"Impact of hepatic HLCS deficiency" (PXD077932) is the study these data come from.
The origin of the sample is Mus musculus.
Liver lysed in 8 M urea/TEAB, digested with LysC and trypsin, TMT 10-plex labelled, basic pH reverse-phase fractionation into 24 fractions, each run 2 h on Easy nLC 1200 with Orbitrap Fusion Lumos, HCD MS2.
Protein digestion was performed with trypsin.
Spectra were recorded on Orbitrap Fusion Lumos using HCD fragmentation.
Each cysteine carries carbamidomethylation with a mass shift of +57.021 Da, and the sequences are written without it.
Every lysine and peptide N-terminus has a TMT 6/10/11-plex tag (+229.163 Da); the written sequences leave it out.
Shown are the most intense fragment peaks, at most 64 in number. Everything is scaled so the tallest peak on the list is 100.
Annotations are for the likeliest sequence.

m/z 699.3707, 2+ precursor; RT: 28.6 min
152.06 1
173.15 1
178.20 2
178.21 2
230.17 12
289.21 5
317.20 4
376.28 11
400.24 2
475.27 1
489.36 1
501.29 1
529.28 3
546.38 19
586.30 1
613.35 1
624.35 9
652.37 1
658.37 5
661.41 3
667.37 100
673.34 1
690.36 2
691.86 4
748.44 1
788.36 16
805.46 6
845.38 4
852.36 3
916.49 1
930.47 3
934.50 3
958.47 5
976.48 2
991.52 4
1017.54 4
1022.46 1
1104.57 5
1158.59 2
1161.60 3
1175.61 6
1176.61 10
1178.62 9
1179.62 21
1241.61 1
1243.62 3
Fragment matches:
* 376.28 = y1
* 489.36 = y2
* 546.38 = y3
* 661.41 = y4
* 748.44 = y5
* 805.46 = y6
* 934.50 = y7
* 317.20 = b1
* 852.36 = b6
* 1022.46 = b8
* 916.49 = y7-H2O
* 1017.54 = y8-CH4SO
* 400.24 = b2-CH4SO
* 529.28 = b3-CH4SO
* 586.30 = b4-CH4SO
* 673.34 = b5-CH4SO
* 788.36 = b6-CH4SO
* 845.38 = b7-CH4SO
* 958.47 = b8-CH4SO
* 289.21 = a1
* 667.37 = prec-CH4SO²⁺
* 690.36 = prec-H2O²⁺
* 230.17 = whole tag
Rank 1: SM[Oxidation]EGSDGIK
Reliability: 99%
Formula: C52[13C]8H102N12[15N]2O21S | Theoretical neutral mass: 1396.7274 Da | Error: -0.4 ppm | Bonds covered: 8 of 8 | From protein: E3 ubiquitin-protein ligase DTX3L (Dtx3l, Q3UIR3) | Protein's organism: Mus musculus | Precursor neutral mass: 1396.727 Da | Order not fixed by the main ion series: none